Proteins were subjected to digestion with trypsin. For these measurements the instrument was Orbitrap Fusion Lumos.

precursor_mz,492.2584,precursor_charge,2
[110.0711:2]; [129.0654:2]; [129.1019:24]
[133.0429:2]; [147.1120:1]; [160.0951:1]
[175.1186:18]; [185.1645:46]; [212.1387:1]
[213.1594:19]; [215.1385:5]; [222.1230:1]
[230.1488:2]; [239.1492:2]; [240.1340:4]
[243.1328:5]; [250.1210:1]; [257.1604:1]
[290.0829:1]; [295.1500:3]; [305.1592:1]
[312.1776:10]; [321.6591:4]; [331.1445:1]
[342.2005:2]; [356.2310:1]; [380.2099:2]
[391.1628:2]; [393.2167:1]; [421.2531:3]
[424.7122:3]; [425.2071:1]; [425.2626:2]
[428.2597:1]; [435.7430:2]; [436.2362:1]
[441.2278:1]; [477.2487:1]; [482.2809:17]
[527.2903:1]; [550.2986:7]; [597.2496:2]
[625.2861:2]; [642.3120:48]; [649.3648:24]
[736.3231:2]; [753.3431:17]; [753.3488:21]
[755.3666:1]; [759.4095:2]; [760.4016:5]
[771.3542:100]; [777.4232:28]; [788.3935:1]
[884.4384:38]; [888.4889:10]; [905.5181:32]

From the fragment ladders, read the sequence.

The precursor is at m/z 492.2584, its charge is 2+, and its neutral mass is 982.502 Da.

y series from the C-terminal end, starting value H2O + H+ (19.018):
y1 175.1186: +156.1008 = R
y2 312.1776: +137.0590 = H
y3 425.2626: +113.0850 = L/I
y4 482.2809: +57.0183 = G
y5 642.3120: +160.0311 = C(+57.02)
y6 771.3542: +129.0422 = E
y7 884.4384: +113.0842 = L/I
Subtracting the last y ion from MH+: 99.07 = V

b ions: N-terminus first, starting mass one proton (1.007):
b2 213.1594: +212.1521 = a gap that may be L/I + V (this step gives no order)
b3 342.2005: +129.0411 = E

The matching peptide is VLEC[+57.0215]GIHR; 982.502 Da is its calculated mass. Telling L from I takes more than these masses.

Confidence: very high, 99%
Peak annotations:
175.1186  y1
312.1776  y2
425.2626  y3
482.2809  y4
642.3120  y5
321.6591  y5^2+
771.3542  y6
884.4384  y7
213.1594  b2
342.2005  b3
295.1500  y2-NH3
625.2861  y5-NH3
753.3488  y6-H2O
185.1645  a2
215.1385  int(LE-CO)
243.1328  int(LE)
331.1445  int(C[+57.0215]GI)
110.0711  Imm-H
133.0429  Imm-C(cam)